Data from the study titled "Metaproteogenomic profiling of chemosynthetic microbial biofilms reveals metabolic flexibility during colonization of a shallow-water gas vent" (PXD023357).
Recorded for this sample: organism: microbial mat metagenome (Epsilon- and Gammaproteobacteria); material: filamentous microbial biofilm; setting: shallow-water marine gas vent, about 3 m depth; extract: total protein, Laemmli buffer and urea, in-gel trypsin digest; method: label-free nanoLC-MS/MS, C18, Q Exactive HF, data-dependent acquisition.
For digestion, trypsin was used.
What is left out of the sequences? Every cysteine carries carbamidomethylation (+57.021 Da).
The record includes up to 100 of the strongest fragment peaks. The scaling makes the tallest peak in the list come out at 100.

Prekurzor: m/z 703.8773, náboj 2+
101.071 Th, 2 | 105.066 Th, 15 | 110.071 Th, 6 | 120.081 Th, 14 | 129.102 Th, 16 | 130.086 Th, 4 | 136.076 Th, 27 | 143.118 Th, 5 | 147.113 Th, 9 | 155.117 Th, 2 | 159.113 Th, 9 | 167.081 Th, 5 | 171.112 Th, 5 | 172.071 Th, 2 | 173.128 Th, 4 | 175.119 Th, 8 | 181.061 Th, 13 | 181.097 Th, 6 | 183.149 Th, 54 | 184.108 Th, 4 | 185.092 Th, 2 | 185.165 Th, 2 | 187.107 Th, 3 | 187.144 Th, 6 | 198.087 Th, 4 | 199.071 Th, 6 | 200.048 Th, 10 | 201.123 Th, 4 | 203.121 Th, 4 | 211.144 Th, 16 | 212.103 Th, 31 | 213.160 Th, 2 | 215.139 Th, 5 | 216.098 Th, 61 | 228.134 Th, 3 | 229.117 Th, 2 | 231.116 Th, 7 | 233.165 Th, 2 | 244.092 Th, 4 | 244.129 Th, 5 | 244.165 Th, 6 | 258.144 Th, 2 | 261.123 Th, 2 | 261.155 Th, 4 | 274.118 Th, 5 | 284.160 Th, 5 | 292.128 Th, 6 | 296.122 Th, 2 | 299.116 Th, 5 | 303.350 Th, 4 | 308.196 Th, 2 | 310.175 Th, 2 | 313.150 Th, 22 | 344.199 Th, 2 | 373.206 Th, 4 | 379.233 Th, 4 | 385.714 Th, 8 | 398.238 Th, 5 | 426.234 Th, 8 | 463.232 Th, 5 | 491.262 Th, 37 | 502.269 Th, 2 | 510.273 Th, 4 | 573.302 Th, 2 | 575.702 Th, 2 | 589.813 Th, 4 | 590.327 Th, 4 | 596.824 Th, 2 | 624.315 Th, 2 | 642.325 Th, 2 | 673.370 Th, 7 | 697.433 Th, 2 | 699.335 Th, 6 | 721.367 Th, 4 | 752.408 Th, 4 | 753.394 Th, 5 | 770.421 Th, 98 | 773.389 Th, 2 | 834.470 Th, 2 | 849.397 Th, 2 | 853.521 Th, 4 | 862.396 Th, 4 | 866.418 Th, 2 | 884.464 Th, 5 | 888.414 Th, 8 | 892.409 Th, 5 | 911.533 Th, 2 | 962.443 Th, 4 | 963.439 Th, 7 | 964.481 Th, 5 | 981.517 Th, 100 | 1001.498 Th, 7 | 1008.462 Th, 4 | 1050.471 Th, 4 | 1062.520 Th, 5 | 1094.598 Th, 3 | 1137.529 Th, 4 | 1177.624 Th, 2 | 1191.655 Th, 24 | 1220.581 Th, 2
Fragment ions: 147.113 y1 +K, 261.155 y2 +N, 463.232 y4 +AM, 673.370 y6 +PL, 770.421 y7 +P, 385.714 y7^2, 884.464 y8 +N, 981.517 y9 +P, 491.262 y9^2, 1094.598 y10 +I, 1191.655 y11 +P, 216.098 b2 +SQ, 313.150 b3 +P, 426.234 b4 +I, 129.102 y1-18, 130.086 y1-17, 244.129 y2-17, 753.394 y7-17, 198.087 b2-18, 199.071 b2-17, 296.122 b3-17, 398.238 a4, 183.149 int. PI-28, 184.108 int. PN-28, 211.144 int. PI, 212.103 int. PN, 308.196 int. PIP, 379.233 int. PPLA, 510.273 int. PPLAM, 590.327 int. PNPPLA, 624.315 int. PPLAMN, 101.071 imm Q
Call: SQPIPNPPLAMNK
Confidence in the match: near certain
Other candidates: none in contention
Modified residues: none | Explained intensity: 63% | Bonds covered: 9 of 12 | Neutral mass: 1405.740 Da | Order taken from the database: S1-Q2, P8-L9, A10-M11